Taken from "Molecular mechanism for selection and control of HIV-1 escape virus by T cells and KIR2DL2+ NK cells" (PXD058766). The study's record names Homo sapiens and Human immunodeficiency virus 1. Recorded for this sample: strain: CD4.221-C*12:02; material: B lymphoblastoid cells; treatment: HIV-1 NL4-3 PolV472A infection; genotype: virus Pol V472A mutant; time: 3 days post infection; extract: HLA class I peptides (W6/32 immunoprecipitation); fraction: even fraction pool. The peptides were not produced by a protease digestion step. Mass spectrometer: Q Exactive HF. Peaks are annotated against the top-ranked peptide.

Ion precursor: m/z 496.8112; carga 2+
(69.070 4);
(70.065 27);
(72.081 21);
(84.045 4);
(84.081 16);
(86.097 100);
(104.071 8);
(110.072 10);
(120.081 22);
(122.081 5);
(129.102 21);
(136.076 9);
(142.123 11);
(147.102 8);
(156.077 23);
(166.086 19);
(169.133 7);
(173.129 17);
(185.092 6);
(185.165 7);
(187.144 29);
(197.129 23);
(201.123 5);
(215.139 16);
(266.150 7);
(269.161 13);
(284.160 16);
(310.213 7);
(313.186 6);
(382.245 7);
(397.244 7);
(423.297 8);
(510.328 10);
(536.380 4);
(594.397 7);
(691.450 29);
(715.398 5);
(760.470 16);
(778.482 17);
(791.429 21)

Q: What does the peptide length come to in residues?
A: The peptide has 9 residues.

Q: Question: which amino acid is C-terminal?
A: H, that is, histidine.

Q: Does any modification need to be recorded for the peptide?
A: No, none.

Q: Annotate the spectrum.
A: {"156.077": "y1", "269.161": "y2", "382.245": "y3", "594.397": "y5", "691.450": "y6", "778.482": "y7", "215.139": "b2", "760.470": "y7-18", "197.129": "b2-18", "284.160": "b3-18", "187.144": "a2", "185.092": "internal SP", "310.213": "internal PVL", "397.244": "internal SPVL", "423.297": "internal PVLI", "536.380": "internal PVLII", "70.065": "immonium P", "72.081": "immonium V", "86.097": "immonium L/I", "110.072": "immonium H"}

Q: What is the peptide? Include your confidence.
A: ITSPVLIIH
Confidence: almost certain, 99%

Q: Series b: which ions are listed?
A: b2.

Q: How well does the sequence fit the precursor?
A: The deviation from the calculated m/z of 496.8106 is +1.2 ppm.

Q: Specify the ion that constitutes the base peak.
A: m/z 86.097 is labelled immonium L/I, which refers to the immonium ion of leucine or isoleucine.